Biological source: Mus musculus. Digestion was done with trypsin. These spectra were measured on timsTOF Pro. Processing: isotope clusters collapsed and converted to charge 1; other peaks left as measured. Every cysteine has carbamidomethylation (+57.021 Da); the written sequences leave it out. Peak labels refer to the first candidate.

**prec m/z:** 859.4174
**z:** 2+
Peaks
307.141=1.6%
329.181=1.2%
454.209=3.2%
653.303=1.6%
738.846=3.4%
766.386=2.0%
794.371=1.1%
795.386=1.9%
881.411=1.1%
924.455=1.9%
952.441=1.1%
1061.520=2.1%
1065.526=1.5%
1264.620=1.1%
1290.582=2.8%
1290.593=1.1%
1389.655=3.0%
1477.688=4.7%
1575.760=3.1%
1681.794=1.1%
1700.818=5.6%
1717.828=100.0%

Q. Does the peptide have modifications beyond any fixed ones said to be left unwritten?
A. No, none.

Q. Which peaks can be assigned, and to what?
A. 307.141 is y2, 454.209 is y3, 653.303 is y5, 766.386 is y6, 924.455 is y8, 1061.520 is y9, 1290.593 is y11, 1389.655 is y12, 738.846 is y13(2+), 1575.760 is y14, 329.181 is b4, 794.371 is b8, 881.411 is b9, 952.441 is b10, 1065.526 is b11, 1264.620 is b13, 1717.828 is p

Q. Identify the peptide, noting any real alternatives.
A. AAVSVNDHSALAQFCK (confidence 99%)

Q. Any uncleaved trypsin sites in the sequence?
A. Zero.

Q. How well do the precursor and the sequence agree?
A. The m/z should be 859.4200 in theory, so the error is -3.0 ppm.

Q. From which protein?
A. Trifunctional purine biosynthetic protein adenosine-3 (Gart, Q64737), residues 48 to 63.